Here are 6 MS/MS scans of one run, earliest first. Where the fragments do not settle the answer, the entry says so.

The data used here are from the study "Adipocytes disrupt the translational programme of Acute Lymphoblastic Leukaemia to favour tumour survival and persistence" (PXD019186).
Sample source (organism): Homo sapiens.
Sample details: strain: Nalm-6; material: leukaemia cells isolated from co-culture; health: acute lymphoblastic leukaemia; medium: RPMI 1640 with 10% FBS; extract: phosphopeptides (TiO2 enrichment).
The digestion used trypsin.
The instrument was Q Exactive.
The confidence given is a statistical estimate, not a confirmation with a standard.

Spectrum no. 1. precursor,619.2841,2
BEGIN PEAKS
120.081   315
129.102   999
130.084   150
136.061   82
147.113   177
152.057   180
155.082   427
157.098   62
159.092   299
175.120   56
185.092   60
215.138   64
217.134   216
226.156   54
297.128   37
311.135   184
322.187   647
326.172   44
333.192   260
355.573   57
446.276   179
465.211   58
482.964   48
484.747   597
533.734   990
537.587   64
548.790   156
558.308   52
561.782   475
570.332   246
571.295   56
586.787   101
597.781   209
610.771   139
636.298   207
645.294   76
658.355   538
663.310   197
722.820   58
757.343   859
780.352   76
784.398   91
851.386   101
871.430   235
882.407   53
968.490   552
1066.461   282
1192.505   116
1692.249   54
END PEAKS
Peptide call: KT(+79.97)GSISFDFR - likely, 75%; other - long shot, 25%
Fragment assignments:
BEGIN PEAKS
120.081   315 = immonium F
129.102   999 = unknown
130.084   150 = unknown
136.061   82 = unknown
147.113   177 = unknown
152.057   180 = unknown
155.082   427 = unknown
157.098   62 = unknown
159.092   299 = unknown
175.120   56 = y1
185.092   60 = unknown
215.138   64 = unknown
217.134   216 = unknown
226.156   54 = unknown
297.128   37 = unknown
311.135   184 = unknown
322.187   647 = y2
326.172   44 = unknown
333.192   260 = unknown
355.573   57 = unknown
446.276   179 = unknown
465.211   58 = unknown
482.964   48 = unknown
484.747   597 = unknown
533.734   990 = unknown
537.587   64 = unknown
548.790   156 = unknown
558.308   52 = unknown
561.782   475 = unknown
570.332   246 = unknown
571.295   56 = unknown
586.787   101 = unknown
597.781   209 = unknown
610.771   139 = parent-NH3^2
636.298   207 = unknown
645.294   76 = unknown
658.355   538 = unknown
663.310   197 = unknown
722.820   58 = unknown
757.343   859 = unknown
780.352   76 = unknown
784.398   91 = y6
851.386   101 = unknown
871.430   235 = y7
882.407   53 = unknown
968.490   552 = unknown
1066.461   282 = unknown
1192.505   116 = unknown
1692.249   54 = unknown
END PEAKS

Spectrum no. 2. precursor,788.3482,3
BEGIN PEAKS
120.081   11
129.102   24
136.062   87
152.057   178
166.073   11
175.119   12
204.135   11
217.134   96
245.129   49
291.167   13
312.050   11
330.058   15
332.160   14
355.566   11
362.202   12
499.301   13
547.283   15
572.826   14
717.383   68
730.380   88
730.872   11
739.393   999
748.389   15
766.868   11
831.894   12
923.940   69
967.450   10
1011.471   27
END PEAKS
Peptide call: none found

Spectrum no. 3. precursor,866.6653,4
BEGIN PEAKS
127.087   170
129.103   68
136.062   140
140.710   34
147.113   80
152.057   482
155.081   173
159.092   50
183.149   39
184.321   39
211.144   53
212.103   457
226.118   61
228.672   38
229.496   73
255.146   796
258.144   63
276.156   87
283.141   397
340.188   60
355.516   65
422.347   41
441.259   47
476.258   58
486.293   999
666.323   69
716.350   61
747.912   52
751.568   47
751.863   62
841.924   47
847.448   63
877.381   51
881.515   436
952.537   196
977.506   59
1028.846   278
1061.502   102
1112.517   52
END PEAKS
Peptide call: GPGAPGLAHLQES(+79.97)QAGSDTDVEEGKAPQAVPLEK - toss-up, 40%; GPGAPGLAHLQESQAGS(+79.97)DTDVEEGKAPQAVPLEK - long shot, 35%; GPGAPGLAHLQESQAGSDT(+79.97)DVEEGKAPQAVPLEK - long shot, 15%
Too few site-determining ions to place the modification firmly.
Species: Homo sapiens
Fragment assignments, assuming the first:
BEGIN PEAKS
127.087   170 = a2
129.103   68 = y1-H2O
136.062   140 = unknown
140.710   34 = unknown
147.113   80 = y1
152.057   482 = unknown
155.081   173 = b2
159.092   50 = unknown
183.149   39 = internal PL-CO
184.321   39 = unknown
211.144   53 = internal PL
212.103   457 = b3
226.118   61 = internal PQ
228.672   38 = unknown
229.496   73 = unknown
255.146   796 = a4
258.144   63 = y2-H2O
276.156   87 = y2
283.141   397 = b4
340.188   60 = internal PLE
355.516   65 = unknown
422.347   41 = unknown
441.259   47 = y8^2
476.258   58 = unknown
486.293   999 = y4
666.323   69 = unknown
716.350   61 = unknown
747.912   52 = y14^2
751.568   47 = unknown
751.863   62 = unknown
841.924   47 = unknown
847.448   63 = unknown
877.381   51 = b18^2
881.515   436 = y8
952.537   196 = unknown
977.506   59 = unknown
1028.846   278 = unknown
1061.502   102 = unknown
1112.517   52 = unknown
END PEAKS

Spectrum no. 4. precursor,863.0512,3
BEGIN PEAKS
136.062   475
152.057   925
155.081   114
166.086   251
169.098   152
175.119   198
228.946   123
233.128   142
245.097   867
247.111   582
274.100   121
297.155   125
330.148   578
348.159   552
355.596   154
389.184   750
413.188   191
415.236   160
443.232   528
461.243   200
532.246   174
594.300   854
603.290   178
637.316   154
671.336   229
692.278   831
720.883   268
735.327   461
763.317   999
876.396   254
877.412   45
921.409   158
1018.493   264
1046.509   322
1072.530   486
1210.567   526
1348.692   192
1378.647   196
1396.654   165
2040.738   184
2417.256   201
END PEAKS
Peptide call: VM(+15.99)TIPYQPM(+15.99)PASS(+79.97)PVIC(+57.02)AGGQDR - likely, 70%; VM(+15.99)TIPYQPM(+15.99)PAS(+79.97)SPVIC(+57.02)AGGQDR - long shot, 15%
Too few site-determining ions to place the modification firmly.
Species: Homo sapiens
Fragment assignments, assuming the first:
BEGIN PEAKS
136.062   475 = unknown
152.057   925 = unknown
155.081   114 = unknown
166.086   251 = unknown
169.098   152 = unknown
175.119   198 = y1
228.946   123 = unknown
233.128   142 = unknown
245.097   867 = unknown
247.111   582 = b2
274.100   121 = unknown
297.155   125 = unknown
330.148   578 = b3-H2O
348.159   552 = b3
355.596   154 = unknown
389.184   750 = internal PYQ
413.188   191 = internal PM(+15.99)PA
415.236   160 = unknown
443.232   528 = b4-H2O
461.243   200 = b4
532.246   174 = y5
594.300   854 = unknown
603.290   178 = y6
637.316   154 = unknown
671.336   229 = unknown
692.278   831 = unknown
720.883   268 = unknown
735.327   461 = unknown
763.317   999 = y7
876.396   254 = y8
877.412   45 = unknown
921.409   158 = unknown
1018.493   264 = unknown
1046.509   322 = unknown
1072.530   486 = y10
1210.567   526 = unknown
1348.692   192 = unknown
1378.647   196 = unknown
1396.654   165 = y14-H3PO4
2040.738   184 = unknown
2417.256   201 = unknown
END PEAKS

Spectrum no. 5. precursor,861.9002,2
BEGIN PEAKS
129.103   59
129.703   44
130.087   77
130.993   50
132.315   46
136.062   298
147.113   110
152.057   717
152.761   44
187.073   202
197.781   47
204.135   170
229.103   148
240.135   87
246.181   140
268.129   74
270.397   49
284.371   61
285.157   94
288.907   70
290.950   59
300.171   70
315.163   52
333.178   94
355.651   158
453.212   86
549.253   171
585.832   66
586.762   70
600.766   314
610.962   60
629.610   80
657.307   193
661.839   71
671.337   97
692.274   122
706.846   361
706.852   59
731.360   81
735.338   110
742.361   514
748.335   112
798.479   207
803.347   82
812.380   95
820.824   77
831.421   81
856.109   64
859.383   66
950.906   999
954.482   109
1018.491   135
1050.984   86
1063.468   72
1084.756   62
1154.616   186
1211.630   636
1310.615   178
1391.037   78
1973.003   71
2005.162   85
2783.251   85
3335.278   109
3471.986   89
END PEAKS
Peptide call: EGVQGPLNVS(+79.97)LSEEGK - near certain, 99%
Intensity explained: 23%; Bonds covered: 5 of 15; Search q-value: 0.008; Species: Homo sapiens
Fragment assignments:
BEGIN PEAKS
129.103   59 = y1-H2O
129.703   44 = unknown
130.087   77 = y1-NH3
130.993   50 = unknown
132.315   46 = unknown
136.062   298 = unknown
147.113   110 = y1
152.057   717 = unknown
152.761   44 = unknown
187.073   202 = b2
197.781   47 = unknown
204.135   170 = y2
229.103   148 = unknown
240.135   87 = unknown
246.181   140 = unknown
268.129   74 = b3-H2O
270.397   49 = unknown
284.371   61 = unknown
285.157   94 = internal GVQ
288.907   70 = unknown
290.950   59 = unknown
300.171   70 = unknown
315.163   52 = y3-H2O
333.178   94 = y3
355.651   158 = unknown
453.212   86 = b5-H2O
549.253   171 = y5
585.832   66 = unknown
586.762   70 = unknown
600.766   314 = unknown
610.962   60 = unknown
629.610   80 = unknown
657.307   193 = unknown
661.839   71 = unknown
671.337   97 = unknown
692.274   122 = unknown
706.846   361 = unknown
706.852   59 = unknown
731.360   81 = y7-H3PO4
735.338   110 = unknown
742.361   514 = unknown
748.335   112 = unknown
798.479   207 = unknown
803.347   82 = unknown
812.380   95 = unknown
820.824   77 = unknown
831.421   81 = unknown
856.109   64 = unknown
859.383   66 = unknown
950.906   999 = unknown
954.482   109 = unknown
1018.491   135 = unknown
1050.984   86 = unknown
1063.468   72 = unknown
1084.756   62 = unknown
1154.616   186 = y11-H3PO4
1211.630   636 = y12-H3PO4
1310.615   178 = unknown
1391.037   78 = unknown
1973.003   71 = unknown
2005.162   85 = unknown
2783.251   85 = unknown
3335.278   109 = unknown
3471.986   89 = unknown
END PEAKS

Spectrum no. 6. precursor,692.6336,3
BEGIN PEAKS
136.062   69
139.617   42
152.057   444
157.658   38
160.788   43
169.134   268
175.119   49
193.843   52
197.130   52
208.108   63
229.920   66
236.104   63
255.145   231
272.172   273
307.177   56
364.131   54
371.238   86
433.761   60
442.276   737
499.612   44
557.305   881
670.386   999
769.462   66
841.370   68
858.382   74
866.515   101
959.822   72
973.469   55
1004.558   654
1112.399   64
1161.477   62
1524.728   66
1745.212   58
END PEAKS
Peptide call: AGMSSNQS(+79.97)ISS(+79.97)PVLDAVPR - long shot, 20%; AGMSSNQSIS(+79.97)S(+79.97)PVLDAVPR - long shot, 20%; AGMS(+79.97)SNQSISS(+79.97)PVLDAVPR - long shot, 15%; AGMSS(+79.97)NQSISS(+79.97)PVLDAVPR - long shot, 15%; other - long shot, 30%
Too few site-determining ions to place the modification firmly.
Fragment assignments, assuming the first:
BEGIN PEAKS
136.062   69 = unknown
139.617   42 = unknown
152.057   444 = unknown
157.658   38 = unknown
160.788   43 = unknown
169.134   268 = internal PV-CO
175.119   49 = y1
193.843   52 = unknown
197.130   52 = internal PV
208.108   63 = unknown
229.920   66 = unknown
236.104   63 = unknown
255.145   231 = y2-NH3
272.172   273 = y2
307.177   56 = unknown
364.131   54 = internal S(+79.97)PV
371.238   86 = y3
433.761   60 = y8^2
442.276   737 = y4
499.612   44 = unknown
557.305   881 = y5
670.386   999 = y6
769.462   66 = y7
841.370   68 = unknown
858.382   74 = b9-H3PO4
866.515   101 = y8
959.822   72 = unknown
973.469   55 = unknown
1004.558   654 = unknown
1112.399   64 = b11-H3PO4
1161.477   62 = unknown
1524.728   66 = unknown
1745.212   58 = unknown
END PEAKS